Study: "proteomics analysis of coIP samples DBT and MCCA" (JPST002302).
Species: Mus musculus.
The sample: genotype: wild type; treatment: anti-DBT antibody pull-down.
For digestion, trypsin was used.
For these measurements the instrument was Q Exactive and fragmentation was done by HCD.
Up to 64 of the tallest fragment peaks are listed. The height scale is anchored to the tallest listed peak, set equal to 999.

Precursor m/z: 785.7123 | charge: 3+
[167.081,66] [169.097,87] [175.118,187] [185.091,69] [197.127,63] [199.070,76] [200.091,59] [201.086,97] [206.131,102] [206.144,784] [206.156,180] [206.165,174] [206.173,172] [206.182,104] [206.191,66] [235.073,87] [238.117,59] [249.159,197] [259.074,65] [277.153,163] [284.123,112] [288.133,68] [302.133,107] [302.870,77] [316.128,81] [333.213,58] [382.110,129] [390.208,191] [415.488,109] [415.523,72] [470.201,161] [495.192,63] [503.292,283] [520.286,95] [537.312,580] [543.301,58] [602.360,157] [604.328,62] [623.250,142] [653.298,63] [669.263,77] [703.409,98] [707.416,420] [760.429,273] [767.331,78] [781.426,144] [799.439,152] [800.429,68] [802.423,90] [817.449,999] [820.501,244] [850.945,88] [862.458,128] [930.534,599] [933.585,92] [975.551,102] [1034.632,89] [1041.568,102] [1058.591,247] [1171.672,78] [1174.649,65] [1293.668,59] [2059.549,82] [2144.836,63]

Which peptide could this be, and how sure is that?
EATWESVSM[+15.9949]M[+15.9949]LQLGGTVIGSAR (prob. 99%)

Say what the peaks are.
[(175.118, "y1"), (390.208, "y4"), (503.292, "y5"), (602.360, "y6"), (703.409, "y7"), (760.429, "y8"), (817.449, "y9"), (930.534, "y10"), (1058.591, "y11"), (1171.672, "y12"), (201.086, "b2"), (302.133, "b3"), (799.439, "y9-H2O"), (800.429, "y9-NH3"), (1041.568, "y11-NH3"), (284.123, "b3-H2O"), (470.201, "b4-H2O"), (382.110, "internal SM[+15.9949]M[+15.9949]"), (495.192, "internal SM[+15.9949]M[+15.9949]L")]